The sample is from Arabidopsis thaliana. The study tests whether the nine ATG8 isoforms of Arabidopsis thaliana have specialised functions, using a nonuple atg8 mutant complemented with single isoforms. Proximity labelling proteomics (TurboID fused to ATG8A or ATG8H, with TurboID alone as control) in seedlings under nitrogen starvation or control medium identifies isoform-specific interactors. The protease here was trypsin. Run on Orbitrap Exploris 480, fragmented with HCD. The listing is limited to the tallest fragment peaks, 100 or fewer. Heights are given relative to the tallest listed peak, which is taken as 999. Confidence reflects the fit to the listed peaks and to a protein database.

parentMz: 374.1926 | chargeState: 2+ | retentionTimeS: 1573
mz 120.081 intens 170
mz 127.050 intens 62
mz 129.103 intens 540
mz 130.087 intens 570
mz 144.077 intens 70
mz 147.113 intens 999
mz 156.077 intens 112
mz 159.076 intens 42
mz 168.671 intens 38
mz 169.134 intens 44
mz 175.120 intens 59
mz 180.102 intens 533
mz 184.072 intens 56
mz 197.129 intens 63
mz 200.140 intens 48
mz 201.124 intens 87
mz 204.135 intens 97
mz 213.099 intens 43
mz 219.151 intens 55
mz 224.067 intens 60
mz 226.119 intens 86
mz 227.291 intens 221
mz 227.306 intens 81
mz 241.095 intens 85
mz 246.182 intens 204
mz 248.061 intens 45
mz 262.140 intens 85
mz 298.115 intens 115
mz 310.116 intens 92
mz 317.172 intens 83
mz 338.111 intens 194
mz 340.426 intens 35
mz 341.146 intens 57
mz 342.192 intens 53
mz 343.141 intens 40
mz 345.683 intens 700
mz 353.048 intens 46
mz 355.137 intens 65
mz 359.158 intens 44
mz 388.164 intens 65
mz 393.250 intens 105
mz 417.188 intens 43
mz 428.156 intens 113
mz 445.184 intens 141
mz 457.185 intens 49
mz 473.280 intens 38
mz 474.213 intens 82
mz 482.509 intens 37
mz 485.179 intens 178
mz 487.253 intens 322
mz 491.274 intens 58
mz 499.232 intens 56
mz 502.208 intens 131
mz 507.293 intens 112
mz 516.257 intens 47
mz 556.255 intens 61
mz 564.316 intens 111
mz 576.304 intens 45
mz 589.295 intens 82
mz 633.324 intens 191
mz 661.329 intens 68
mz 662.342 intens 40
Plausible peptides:
- GGS(-18.01)GNFVK: 90%
Elemental formula: C33H50N10O10
Theoretical neutral mass: 746.3711 Da
Precursor mass error: -0.7 ppm
Bond coverage: 7 of 7
Order not shown by the fragments: none
Interpreted peaks: 120.081: immonium F | 127.050: int GS(-18.01) | 129.103: y1-18 | 130.087: y1-17 | 147.113: y1 | 156.077: a3 | 184.072: b3 | 213.099: a4 | 241.095: b4 | 246.182: y2 | 298.115: int GS(-18.01)GN | 317.172: y6^2+ | 338.111: b5-17 | 345.683: y7^2+ | 355.137: b5 | 388.164: int S(-18.01)GNF | 393.250: y3 | 474.213: a6 | 485.179: b6-17 | 502.208: b6 | 507.293: y4 | 564.316: y5